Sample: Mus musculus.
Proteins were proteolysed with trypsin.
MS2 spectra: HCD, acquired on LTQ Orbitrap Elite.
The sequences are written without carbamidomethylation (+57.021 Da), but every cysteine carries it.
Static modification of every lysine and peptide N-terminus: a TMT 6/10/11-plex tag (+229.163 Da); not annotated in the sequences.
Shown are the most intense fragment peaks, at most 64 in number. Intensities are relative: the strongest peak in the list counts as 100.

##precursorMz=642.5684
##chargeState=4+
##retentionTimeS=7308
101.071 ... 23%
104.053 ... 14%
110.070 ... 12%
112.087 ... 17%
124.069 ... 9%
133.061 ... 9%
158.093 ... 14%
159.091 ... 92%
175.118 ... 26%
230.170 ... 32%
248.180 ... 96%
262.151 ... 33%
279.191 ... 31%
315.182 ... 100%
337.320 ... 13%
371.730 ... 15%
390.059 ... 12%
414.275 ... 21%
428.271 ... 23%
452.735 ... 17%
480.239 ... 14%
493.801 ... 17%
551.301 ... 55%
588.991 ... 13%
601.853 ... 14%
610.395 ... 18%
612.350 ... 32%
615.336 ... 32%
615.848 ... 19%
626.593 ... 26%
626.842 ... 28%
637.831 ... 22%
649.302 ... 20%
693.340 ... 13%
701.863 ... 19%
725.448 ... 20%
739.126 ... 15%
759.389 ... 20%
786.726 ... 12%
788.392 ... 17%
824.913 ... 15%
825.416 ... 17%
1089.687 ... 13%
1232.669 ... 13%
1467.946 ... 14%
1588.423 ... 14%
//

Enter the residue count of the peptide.
Residues: 18.

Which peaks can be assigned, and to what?
- y1, 175.118
- y2, 262.151
- y5, 649.302
- y7++, 452.735
- b3++, 315.182
- b4++, 371.730
- b5++, 428.271
- b6++, 493.801
- b7++, 551.301
- b8++, 615.336
- y1-NH3, 158.093
- y6-NH3, 788.392
- b3-NH3, 612.350
- b4-NH3, 725.448
- imm Q, 101.071
- imm M, 104.053
- imm R-NH3, 112.087
- imm W, 159.091
- whole tag, 230.170
- b8++ isotope, 615.848

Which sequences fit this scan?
{"RQDLLMDQM[+15.9949]WTVREEESR": "98%"}

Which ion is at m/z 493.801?
The annotation at m/z 493.801 is b6++, which stands for the first 6 residues (RQDLLM), charge 2+.

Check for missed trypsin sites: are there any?
Missed after R1 and R13; count 2.

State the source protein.
Isoform 2 of Protein lin-28 homolog B (Lin28b, Q45KJ6-2), residues 129 to 146; number of other genes with the same peptide: 1.